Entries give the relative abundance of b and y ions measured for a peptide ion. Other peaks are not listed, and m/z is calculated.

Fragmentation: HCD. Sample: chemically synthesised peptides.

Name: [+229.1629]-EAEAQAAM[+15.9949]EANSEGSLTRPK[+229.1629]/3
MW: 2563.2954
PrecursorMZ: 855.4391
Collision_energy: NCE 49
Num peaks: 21
359.213 47 b1
376.276 14 y1
422.284 1 y5²⁺
430.250 34 b2
473.328 56 y2
494.311 4 y7²⁺
559.292 100 b3
602.348 11 y9²⁺
629.430 2 y3
630.330 53 b4
758.388 50 b5
829.425 22 b6
843.561 1 y5
900.462 9 b7
930.593 1 y6
987.615 8 y7
1116.657 2 y8
1203.689 4 y9
1317.732 2 y10
1388.770 2 y11
1517.812 1 y12

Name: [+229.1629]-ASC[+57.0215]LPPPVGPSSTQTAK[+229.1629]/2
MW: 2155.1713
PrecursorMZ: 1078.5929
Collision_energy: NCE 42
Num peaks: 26
301.207 23 b1
376.276 21 y1
388.239 32 b2
447.313 15 y2
524.795 1 y8²⁺
548.270 100 b3
548.361 15 y3
553.306 2 y9²⁺
651.367 3 y11²⁺
661.354 33 b4
676.419 7 y4
699.893 10 y12²⁺
748.420 1 y13²⁺
758.407 6 b5
777.467 6 y5
864.499 5 y6
951.531 3 y7
952.512 2 b7
1048.584 8 y8
1051.581 1 b8
1105.605 13 y9
1204.673 2 y10
1205.655 1 b10
1301.726 7 y11
1398.779 7 y12
1495.832 2 y13

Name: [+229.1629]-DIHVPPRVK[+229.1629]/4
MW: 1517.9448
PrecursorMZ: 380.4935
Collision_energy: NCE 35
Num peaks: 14
275.855 3 y5³⁺
298.174 18 b3²⁺
316.226 3 y3²⁺
345.197 31 b1
347.708 1 b4²⁺
354.564 4 y7³⁺
364.753 14 y4²⁺
376.276 6 y1
413.279 100 y5²⁺
458.281 33 b2
462.813 22 y6²⁺
475.344 4 y2
531.343 1 y7²⁺
595.340 10 b3

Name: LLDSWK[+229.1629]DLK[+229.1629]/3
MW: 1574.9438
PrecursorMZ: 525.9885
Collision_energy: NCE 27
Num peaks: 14
227.175 16 b2
342.202 8 b3
376.276 21 y1
429.234 2 b4
481.326 23 y4²⁺
486.789 2 b6²⁺
489.360 9 y2
544.303 4 b7²⁺
574.366 21 y5²⁺
600.845 2 b8²⁺
604.387 16 y3
617.882 31 y6²⁺
675.395 100 y7²⁺
731.937 12 y8²⁺

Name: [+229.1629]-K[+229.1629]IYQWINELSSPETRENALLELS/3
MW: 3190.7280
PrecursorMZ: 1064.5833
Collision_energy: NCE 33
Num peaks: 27
106.050 5 y1
219.134 15 y2
350.760 4 b2²⁺
432.291 6 b3²⁺
496.321 42 b4²⁺
587.428 6 b1
589.360 53 b5²⁺
645.902 54 b6²⁺
700.512 4 b2
702.924 44 b7²⁺
767.445 100 b8²⁺
823.987 43 b9²⁺
863.576 7 b3
867.503 20 b10²⁺
911.019 6 b11²⁺
991.634 14 b4
1145.616 5 y10
1177.713 6 b5
1274.184 5 b17²⁺
1290.797 7 b6
1309.703 14 b18²⁺
1366.245 17 b19²⁺
1371.711 20 y12
1422.787 11 b20²⁺
1458.743 7 y13
1487.308 5 b21²⁺
1545.776 10 y14

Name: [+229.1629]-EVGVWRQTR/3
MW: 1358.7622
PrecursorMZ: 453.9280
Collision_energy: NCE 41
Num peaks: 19
175.119 36 y1
276.167 10 y2
280.667 1 y4²⁺
359.213 49 b1
373.706 4 y5²⁺
404.225 21 y3
423.241 2 y6²⁺
451.751 6 y7²⁺
458.281 29 b2
478.779 7 b6²⁺
501.286 19 y8²⁺
515.303 100 b3
542.809 1 b7²⁺
614.371 25 b4
746.406 4 y5
800.450 4 b5
845.474 3 y6
902.495 2 y7
1001.564 2 y8

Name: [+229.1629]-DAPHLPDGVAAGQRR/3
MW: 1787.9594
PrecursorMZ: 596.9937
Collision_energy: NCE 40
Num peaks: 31
175.119 49 y1
294.172 2 y5²⁺
325.677 56 b4²⁺
329.691 3 y6²⁺
331.220 3 y2
345.197 28 b1
379.225 2 y7²⁺
382.219 4 b5²⁺
407.736 58 y8²⁺
416.234 100 b2
459.279 1 y3
465.249 2 y9²⁺
488.258 2 b7²⁺
513.287 82 b3
513.776 25 y10²⁺
516.300 4 y4
516.769 4 b8²⁺
566.303 3 b9²⁺
570.318 15 y11²⁺
587.337 5 y5
638.847 2 y12²⁺
650.346 70 b4
658.374 26 y6
687.373 5 y13²⁺
722.892 6 y14²⁺
763.430 15 b5
807.931 3 b14²⁺
814.464 15 y8
929.491 4 y9
975.510 5 b7
1026.544 16 y10

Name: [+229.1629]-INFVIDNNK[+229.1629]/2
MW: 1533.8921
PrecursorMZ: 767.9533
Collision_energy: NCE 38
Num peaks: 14
343.254 52 b1
376.276 45 y1
457.297 37 b2
490.319 15 y2
604.362 100 y3
703.434 39 b4
719.389 29 y4
816.518 16 b5
832.473 29 y5
931.541 45 y6
1045.588 6 b7
1078.609 9 y7
1159.631 5 b8
1192.652 23 y8

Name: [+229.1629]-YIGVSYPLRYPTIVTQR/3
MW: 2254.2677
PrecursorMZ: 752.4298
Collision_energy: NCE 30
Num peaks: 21
175.119 78 y1
393.234 56 b1
506.318 33 b2
563.339 11 b3
639.874 67 b9²⁺
662.407 22 b4
717.425 44 y6
721.406 44 b10²⁺
749.440 44 b5
753.925 11 y12²⁺
797.441 22 y13²⁺
814.478 78 y7
820.456 33 b12²⁺
875.486 67 y15²⁺
876.998 67 b13²⁺
912.503 56 b6
926.532 78 b14²⁺
932.028 78 y16²⁺
977.056 33 b15²⁺
977.541 100 y8
1041.085 56 b16²⁺